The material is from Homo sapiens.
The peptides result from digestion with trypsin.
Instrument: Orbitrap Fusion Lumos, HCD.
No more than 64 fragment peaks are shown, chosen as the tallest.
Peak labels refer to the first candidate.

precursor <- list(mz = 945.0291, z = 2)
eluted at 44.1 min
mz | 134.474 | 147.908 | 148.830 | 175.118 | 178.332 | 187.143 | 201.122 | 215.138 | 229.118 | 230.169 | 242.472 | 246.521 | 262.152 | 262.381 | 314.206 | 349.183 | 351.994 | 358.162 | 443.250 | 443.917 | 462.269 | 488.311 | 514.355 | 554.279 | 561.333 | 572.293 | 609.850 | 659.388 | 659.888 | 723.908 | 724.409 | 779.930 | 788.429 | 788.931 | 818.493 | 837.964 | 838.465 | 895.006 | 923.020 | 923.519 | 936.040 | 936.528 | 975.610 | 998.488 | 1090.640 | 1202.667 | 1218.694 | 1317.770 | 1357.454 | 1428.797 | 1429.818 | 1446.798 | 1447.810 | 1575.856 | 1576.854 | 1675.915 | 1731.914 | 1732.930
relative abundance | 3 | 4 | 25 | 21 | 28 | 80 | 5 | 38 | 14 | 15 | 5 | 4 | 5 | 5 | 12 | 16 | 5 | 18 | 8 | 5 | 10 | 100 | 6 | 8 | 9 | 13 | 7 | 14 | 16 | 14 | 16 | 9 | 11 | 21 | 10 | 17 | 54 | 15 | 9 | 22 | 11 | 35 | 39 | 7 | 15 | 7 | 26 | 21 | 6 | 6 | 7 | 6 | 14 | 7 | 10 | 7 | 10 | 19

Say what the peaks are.
175.12: y1 +R, 262.15: y2 +S, 349.18: y3 +S, 462.27: y4 +I, 561.33: y5 +V, 975.61: y7 +GK(+229.16), 488.31: y7^2+, 1090.64: y8 +D, 1218.69: y9 +Q, 609.85: y9^2+, 1317.77: y10 +V, 659.39: y10^2+, 1446.80: y11 +E, 723.91: y11^2+, 1575.86: y12 +E, 788.43: y12^2+, 837.96: y13^2+ +V, 215.14: b2 +TI, 314.21: b3 +V, 443.25: b4 +E, 572.29: b5 +E, 1428.80: y11-18, 779.93: y12-17^2+, 554.28: b5-18, 187.14: a2, 936.04: precursor-18^2+, 936.53: precursor-17^2+, 201.12: int IS, 229.12: int VE, 358.16: int VEE, 514.36: int GK(+229.16)V, 230.17: tag ion, 659.89: y10^2+ isotope, 724.41: y11^2+ isotope, 1576.85: y12 isotope

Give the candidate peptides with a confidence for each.
TIVEEVQDGK(+229.16)VISSR
Certainty: near certain
Other candidates: none

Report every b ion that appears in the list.
b2, b3, b4 and b5.

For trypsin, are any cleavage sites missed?
Cleavage was missed after K10, for a total of 1.

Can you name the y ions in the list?
y1, y2, y3, y4, y5, y7, y8, y9, y10, y11, y12 and y13.

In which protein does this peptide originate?
Keratin, type I cytoskeletal 17 (KRT17, Q04695), residues 410 to 424.